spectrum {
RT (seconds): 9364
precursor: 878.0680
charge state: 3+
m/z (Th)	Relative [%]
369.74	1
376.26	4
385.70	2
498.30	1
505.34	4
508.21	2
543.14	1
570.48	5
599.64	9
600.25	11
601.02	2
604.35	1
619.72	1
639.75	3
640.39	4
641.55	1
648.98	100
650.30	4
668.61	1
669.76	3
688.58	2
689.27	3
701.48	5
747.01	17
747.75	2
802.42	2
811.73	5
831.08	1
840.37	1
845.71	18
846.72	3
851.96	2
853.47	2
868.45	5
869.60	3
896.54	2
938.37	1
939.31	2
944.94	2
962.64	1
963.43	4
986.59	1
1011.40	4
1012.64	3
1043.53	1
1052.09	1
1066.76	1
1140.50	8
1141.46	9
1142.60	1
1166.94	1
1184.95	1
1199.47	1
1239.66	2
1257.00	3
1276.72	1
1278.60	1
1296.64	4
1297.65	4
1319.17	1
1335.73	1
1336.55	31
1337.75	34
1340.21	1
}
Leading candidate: [TMT6plex]-ASLS[Phospho]PMDEPVPDSES[Phospho]PVEK[TMT6plex] (prob. 55%) / [TMT6plex]-AS[Phospho]LSPMDEPVPDSES[Phospho]PVEK[TMT6plex] (prob. 45%)
These differ only in where the modification sits.
Neutral mass: 2631.182 Da
Fragment assignments (first sequence): {"y1": 376.26, "y5-H3PO4 2+": 385.70, "y2": 505.34, "y8 2+": 600.25, "y9 2+": 648.98, "b4-H2O": 650.30, "y4": 701.48, "y11 2+": 747.01, "precursor-H3PO4 3+": 845.71, "y5": 868.45, "y5 isotope": 869.60, "y7-H3PO4": 986.59, "b7": 1011.40, "b8": 1140.50, "y9": 1296.64, "y10-H3PO4": 1297.65, "b11-H3PO4": 1335.73, "b10": 1336.55}

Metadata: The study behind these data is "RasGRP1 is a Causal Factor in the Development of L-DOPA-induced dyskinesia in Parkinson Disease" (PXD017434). The biological source of the sample is Mus musculus. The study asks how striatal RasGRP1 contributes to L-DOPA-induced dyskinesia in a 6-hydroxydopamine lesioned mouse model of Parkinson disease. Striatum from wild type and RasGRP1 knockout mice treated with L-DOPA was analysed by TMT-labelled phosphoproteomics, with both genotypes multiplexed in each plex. Experimental condition: material: striatum; treatment: L-DOPA; extract: phosphopeptide enrichment (Fe-NTA). The protein sample was treated with trypsin for digestion. Instrument: Orbitrap Fusion, CID. Fragment masses are of low resolution, good to about 0.5 m/z.